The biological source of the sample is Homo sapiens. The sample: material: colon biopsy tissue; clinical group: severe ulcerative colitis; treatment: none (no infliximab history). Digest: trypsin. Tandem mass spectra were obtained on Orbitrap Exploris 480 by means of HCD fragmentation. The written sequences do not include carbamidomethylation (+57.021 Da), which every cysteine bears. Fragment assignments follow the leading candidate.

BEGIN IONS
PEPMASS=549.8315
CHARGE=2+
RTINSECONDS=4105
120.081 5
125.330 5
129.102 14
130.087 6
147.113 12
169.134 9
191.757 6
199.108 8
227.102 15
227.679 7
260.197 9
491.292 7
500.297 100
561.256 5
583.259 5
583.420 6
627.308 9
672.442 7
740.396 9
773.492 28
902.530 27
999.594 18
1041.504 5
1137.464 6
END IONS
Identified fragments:
| m/z | ion |
|---|---|
| 500.297 | y8++ |
| 773.492 | y6 |
| 902.530 | y7 |
| 999.594 | y8 |
| 227.102 | internal PE |
| 129.102 | y1-H2O |
| 147.113 | y1 |
| 169.134 | a2 |
| 740.396 | internal PETWII |
| 260.197 | y2 |
| 199.108 | internal PE-CO |
| 491.292 | y8-H2O++ |
| 672.442 | y5 |
| 130.087 | y1-NH3 |
ID: VPETWIILK (99%)
Theoretical neutral mass: 1097.6485 Da | Precursor error: -0.0 ppm | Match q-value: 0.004 | Protein: Vascular cell adhesion protein 1 (VCAM1, P19320) | Protein positions: 628-636 | Species: Homo sapiens | Observed mass: 1097.648 Da | Order not shown by the fragments: W5-I7